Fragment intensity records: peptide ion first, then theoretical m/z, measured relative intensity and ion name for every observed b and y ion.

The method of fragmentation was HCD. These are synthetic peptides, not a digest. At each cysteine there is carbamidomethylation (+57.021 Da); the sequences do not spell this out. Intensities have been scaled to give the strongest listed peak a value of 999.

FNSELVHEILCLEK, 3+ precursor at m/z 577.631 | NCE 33
147.1128/340 = y1
262.1186/430 = b2
276.1554/170 = y2
349.1506/30 = b3
389.2395/150 = y3
521.2735/859 = y8++
549.2701/280 = y4
570.8077/300 = y9++
627.3497/300 = y10++
662.3542/270 = y5
691.8710/160 = y11++
735.3871/999 = y12++
775.4382/310 = y6
792.4085/649 = y13++
904.4808/430 = y7
1041.5398/649 = y8
1069.5312/20 = b9
1140.6082/210 = y9
1253.6923/60 = y10

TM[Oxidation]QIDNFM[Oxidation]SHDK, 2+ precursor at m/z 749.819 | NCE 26
147.1128/150 = y1
249.0903/749 = b2
262.1397/120 = y2
377.1489/589 = b3
486.2307/120 = y4
490.2330/290 = b4
605.2599/80 = b5
625.7772/300 = y10++
633.2661/90 = y5
894.3774/480 = y7
1009.4044/999 = y8
1122.4884/390 = y9
1250.5470/729 = y10

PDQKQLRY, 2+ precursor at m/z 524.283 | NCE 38
182.0812/220 = y1
213.0870/539 = b2
338.1823/220 = y2
341.1456/200 = b3
354.2136/40 = y5++
418.2429/70 = y6++
433.7458/80 = b7++
451.2664/400 = y3
469.2405/40 = b4
475.7563/160 = y7++
579.3250/999 = y4
597.2991/40 = b5
707.4199/799 = y5
710.3832/30 = b6
835.4785/799 = y6
950.5054/989 = y7

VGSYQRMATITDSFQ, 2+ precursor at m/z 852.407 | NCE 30
147.0764/999 = y1
157.0972/30 = b2
244.1292/40 = b3
294.1448/659 = y2
381.1768/110 = y3
447.2185/10 = b8++
496.2038/50 = y4
497.7424/110 = b9++
535.2511/10 = b5
554.2844/50 = b10++
597.2515/180 = y5
604.8082/110 = b11++
662.3217/120 = b12++
691.3522/100 = b6
705.8377/100 = b13++
710.3356/40 = y6
811.3832/20 = y7
822.3927/90 = b7
893.4298/290 = b8
994.4775/310 = b9
1107.5615/579 = b10
1169.5619/40 = y10
1208.6093/190 = b11
1297.6205/30 = y11
1323.6361/410 = b12
1410.6682/260 = b13
1557.7366/190 = b14

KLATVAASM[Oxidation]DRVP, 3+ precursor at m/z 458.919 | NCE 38
116.0706/999 = y1
215.1390/50 = y2
242.1863/100 = b2
313.2234/160 = b3
317.1549/40 = y5++
360.6709/40 = y6++
371.2401/450 = y3
414.2711/220 = b4
486.2671/679 = y4
513.3395/559 = b5
580.8082/40 = b11++
584.3766/320 = b6
633.3025/290 = y5
655.4138/90 = b7
720.3345/310 = y6
742.4457/10 = b8
791.3716/110 = y7
862.4088/40 = y8

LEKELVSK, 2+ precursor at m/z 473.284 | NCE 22
147.1128/120 = y1
234.1448/220 = y2
243.1339/490 = b2
333.2133/70 = y3
352.2211/320 = y6++
371.2289/30 = b3
416.7424/210 = y7++
446.2973/70 = y4
500.2715/60 = b4
575.3399/300 = y5
613.3555/50 = b5
703.4349/999 = y6
712.4240/150 = b6
799.4560/100 = b7
832.4775/230 = y7

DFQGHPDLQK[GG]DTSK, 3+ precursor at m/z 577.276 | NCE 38
147.1128/450 = y1
234.1448/569 = y2
263.1026/230 = b2
335.1925/659 = y3
391.1612/50 = b3
450.2195/569 = y4
573.2935/240 = y9++
585.2416/100 = b5
641.8229/110 = y10++
670.3337/30 = y11++
682.2944/60 = b6
692.3574/649 = y5
734.3630/40 = y12++
797.3213/160 = b7
820.4159/210 = y6
910.4053/60 = b8
933.5000/280 = y7
1048.5270/210 = y8
1145.5797/999 = y9

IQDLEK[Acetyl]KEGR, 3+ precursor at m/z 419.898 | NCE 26
175.1190/30 = y1
232.1404/120 = y2
242.1499/90 = b2
245.1426/10 = y4++
330.1954/180 = y5++
357.1768/50 = b3
361.1830/140 = y3
394.7167/90 = y6++
451.2587/240 = y7++
489.2780/160 = y4
508.7722/999 = y8++
572.8015/579 = y9++
659.3835/160 = y5
788.4261/130 = y6
901.5101/50 = y7
1016.5371/20 = y8

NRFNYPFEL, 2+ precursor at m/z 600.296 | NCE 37
132.1019/220 = y1
261.1445/20 = y2
266.6350/30 = b4++
271.1513/110 = b2
348.1666/60 = b5++
396.6930/20 = b6++
408.2129/20 = y3
418.2197/50 = b3
505.2657/60 = y4
532.2626/579 = b4
668.3290/240 = y5
695.3260/999 = b5
792.3787/30 = b6
939.4471/210 = b7
1068.4897/70 = b8

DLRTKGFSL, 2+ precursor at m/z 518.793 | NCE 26
219.1339/207 = y2
404.7374/69 = y7++
409.7296/138 = b7++
453.2456/172 = b8++
461.2794/999 = y8++
614.3621/69 = b5
818.4519/103 = b7

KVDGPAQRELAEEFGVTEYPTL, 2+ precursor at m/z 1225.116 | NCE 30
228.1707/20 = b2
233.1496/110 = y2
330.2024/999 = y3
343.1976/260 = b3
400.2191/20 = b4
493.2657/360 = y4
568.3090/10 = b6
583.3198/10 = b11++
647.8411/20 = b12++
696.3675/10 = b7
712.3624/60 = b13++
723.3560/40 = y6
785.8966/100 = b14++
814.4073/220 = b15++
822.4244/20 = y7
852.4686/20 = b8
863.9416/360 = b16++
879.4458/10 = y8
914.4654/240 = b17++
978.9867/619 = b18++
981.5112/20 = b9
1026.5143/20 = y9
1054.0208/20 = y19++
1060.5184/809 = b19++
1094.5953/60 = b10
1109.0448/60 = b20++
1111.5342/10 = y20++
1159.5686/100 = b21++
1165.6324/50 = b11
1294.6750/50 = b12
1423.7175/40 = b13